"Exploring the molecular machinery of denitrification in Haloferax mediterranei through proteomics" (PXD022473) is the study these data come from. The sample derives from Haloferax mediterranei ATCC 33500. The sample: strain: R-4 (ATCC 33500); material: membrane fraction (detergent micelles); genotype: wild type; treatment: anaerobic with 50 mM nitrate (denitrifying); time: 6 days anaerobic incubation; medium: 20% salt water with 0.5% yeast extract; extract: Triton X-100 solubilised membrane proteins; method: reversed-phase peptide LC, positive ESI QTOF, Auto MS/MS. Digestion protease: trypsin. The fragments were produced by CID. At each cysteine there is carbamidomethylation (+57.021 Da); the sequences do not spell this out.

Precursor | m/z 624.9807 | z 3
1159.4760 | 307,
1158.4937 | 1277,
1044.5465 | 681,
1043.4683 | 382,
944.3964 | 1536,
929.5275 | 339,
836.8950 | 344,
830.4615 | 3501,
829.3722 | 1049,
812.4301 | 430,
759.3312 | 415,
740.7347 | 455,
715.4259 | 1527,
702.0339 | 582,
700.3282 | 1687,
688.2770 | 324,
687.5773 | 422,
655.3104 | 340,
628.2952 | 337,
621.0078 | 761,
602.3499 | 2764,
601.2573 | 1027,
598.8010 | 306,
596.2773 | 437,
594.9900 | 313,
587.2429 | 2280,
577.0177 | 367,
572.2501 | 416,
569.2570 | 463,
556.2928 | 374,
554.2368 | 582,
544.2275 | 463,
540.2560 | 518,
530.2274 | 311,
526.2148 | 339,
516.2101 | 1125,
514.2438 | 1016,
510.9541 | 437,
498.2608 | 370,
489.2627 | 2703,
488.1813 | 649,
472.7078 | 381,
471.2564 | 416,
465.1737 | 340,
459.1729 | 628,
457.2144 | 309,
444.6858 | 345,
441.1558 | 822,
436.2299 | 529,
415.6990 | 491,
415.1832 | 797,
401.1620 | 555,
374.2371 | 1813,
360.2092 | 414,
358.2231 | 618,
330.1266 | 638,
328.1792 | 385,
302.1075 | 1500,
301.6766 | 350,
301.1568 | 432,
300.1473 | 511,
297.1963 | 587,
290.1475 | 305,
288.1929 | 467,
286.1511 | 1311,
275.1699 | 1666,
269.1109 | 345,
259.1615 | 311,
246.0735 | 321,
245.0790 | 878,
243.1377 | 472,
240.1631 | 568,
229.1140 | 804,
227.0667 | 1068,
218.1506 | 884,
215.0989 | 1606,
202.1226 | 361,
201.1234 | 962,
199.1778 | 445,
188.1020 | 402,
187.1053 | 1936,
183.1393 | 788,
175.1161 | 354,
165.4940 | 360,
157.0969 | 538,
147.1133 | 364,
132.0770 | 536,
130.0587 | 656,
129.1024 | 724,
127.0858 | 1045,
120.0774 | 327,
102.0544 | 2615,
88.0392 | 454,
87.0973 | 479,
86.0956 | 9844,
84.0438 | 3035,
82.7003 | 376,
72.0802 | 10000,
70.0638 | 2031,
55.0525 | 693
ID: VWDDALEDVDLLDVGAK
Certainty: 99%
Elemental formula: C83H129N19O30; Precursor error: +2.7 ppm; Cleavages seen: 14 of 16; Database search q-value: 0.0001; Source protein: Electron transfer flavoprotein beta subunit (etfB, I3R1C0); Organism: Haloferax mediterranei; Measured neutral mass: 1871.920 Da; Order not shown by the fragments: V1-W2
Annotation:
  72.0802 V immonium
  84.0438 E-H2O immonium
  86.0956 L/I immonium
  87.0973 L/I immonium isotope
  88.0392 D immonium
  102.0544 E immonium
  129.1024 y1-H2O
  147.1133 y1
  157.0969 internal VG
  201.1234 y2-NH3
  218.1506 y2
  275.1699 y3
  286.1511 b2
  301.6766 y6++
  330.1266 internal DVD
  358.2231 y7++
  374.2371 y4
  415.1832 internal DDAL
  459.1729 internal EDVD
  471.2564 y5-H2O
  489.2627 y5
  516.2101 b4
  587.2429 b5
  602.3499 y6
  700.3282 b6
  715.4259 y7
  829.3722 b7
  830.4615 y8
  929.5275 y9
  944.3964 b8
  1043.4683 b9
  1044.5465 y10
  1158.4937 b10